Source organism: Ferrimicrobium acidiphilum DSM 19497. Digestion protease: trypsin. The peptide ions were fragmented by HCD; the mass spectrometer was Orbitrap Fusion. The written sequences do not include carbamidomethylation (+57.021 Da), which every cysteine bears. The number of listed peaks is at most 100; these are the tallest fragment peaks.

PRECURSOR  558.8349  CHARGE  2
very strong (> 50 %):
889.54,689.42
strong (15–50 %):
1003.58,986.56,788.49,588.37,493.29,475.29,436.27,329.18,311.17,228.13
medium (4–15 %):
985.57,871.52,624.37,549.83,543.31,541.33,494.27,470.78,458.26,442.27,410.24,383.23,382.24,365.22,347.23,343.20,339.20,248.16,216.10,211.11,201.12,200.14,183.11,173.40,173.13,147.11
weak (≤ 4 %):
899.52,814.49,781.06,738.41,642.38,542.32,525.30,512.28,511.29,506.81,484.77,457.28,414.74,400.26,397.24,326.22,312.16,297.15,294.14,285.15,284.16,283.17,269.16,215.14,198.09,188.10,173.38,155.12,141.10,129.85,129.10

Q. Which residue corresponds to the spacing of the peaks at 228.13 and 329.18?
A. The residue matching the gap of 101.05 is threonine (T), residue mass 101.05.

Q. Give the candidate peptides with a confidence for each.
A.
  INTVTIQVTK, 0.99

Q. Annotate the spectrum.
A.
y1 147.11
y2 248.16
y3 347.23
y4 475.29
y5 588.37
y6 689.42
y7 788.49
y8 889.54
y9 1003.58
b2 228.13
b3 329.18
b6 642.38
y1-H2O 129.10
y4-H2O 457.28
y4-NH3 458.26
y8-H2O 871.52
y8-H2O^2 436.27
y9-H2O 985.57
y9-NH3 986.56
y9-H2O^2 493.29
b2-NH3 211.11
b3-H2O 311.17
b3-NH3 312.16
b4-H2O 410.24
b5-H2O 511.29
b6-H2O 624.37
a2 200.14
p-H2O^2 549.83
internal TV-CO 173.13
internal TV-H2O 183.11
internal NT-CO 188.10
internal NT-H2O 198.09
internal TV 201.12
internal TI 215.14
internal NT 216.10
internal TIQ 343.20
internal VTIQ 442.27

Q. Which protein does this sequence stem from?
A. Peptidyl-prolyl cis-trans isomerase (cypB, A0A0D8FTG1), residues 255 to 264.

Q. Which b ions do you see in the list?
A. b2, b3 and b6.

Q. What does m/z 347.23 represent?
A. The ion observed at m/z 347.23 is y3. It represents the last 3 residues (VTK), charge 1+.